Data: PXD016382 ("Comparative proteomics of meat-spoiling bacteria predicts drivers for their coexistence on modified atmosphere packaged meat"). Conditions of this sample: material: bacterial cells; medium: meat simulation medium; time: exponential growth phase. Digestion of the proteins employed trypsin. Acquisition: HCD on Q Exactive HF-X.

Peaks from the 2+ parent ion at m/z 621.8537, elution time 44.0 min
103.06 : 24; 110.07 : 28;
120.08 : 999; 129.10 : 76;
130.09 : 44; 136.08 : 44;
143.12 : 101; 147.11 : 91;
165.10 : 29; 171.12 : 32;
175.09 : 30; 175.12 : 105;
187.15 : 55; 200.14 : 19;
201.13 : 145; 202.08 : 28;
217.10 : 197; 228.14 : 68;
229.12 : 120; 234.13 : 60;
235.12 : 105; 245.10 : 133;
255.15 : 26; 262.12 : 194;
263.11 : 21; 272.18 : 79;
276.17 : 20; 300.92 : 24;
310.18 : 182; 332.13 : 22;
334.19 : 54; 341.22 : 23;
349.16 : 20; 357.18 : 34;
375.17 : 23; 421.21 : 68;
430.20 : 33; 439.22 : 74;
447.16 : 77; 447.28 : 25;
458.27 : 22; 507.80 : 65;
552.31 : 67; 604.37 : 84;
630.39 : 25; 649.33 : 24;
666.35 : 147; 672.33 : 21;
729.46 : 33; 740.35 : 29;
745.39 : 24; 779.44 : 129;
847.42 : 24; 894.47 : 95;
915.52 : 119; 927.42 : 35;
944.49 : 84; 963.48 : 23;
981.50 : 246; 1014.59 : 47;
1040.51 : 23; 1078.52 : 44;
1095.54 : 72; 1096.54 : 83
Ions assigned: y1-18 129.10, y1-17 130.09, y1 147.11, a2 201.13, b2 229.12, b3-18 310.18, y8^2+ 458.27, y9^2+ 507.80, y5 630.39, y6 729.46, y8 915.52, y9 1014.59
Matches:
#1 DIVGEVVRPMK (90%)
Mods: none | Intensity explained: 19% | Order not fixed by the main ion series: D1-I2, G4-E5, V7-M10
Probable co-eluting peptide: FNSDINLEYK [z=2] - b2 262.12, b3 349.16, y3 439.22, y4 552.31, y5 666.35, y6 779.44, y7 894.47, y8 981.50, y9 1095.54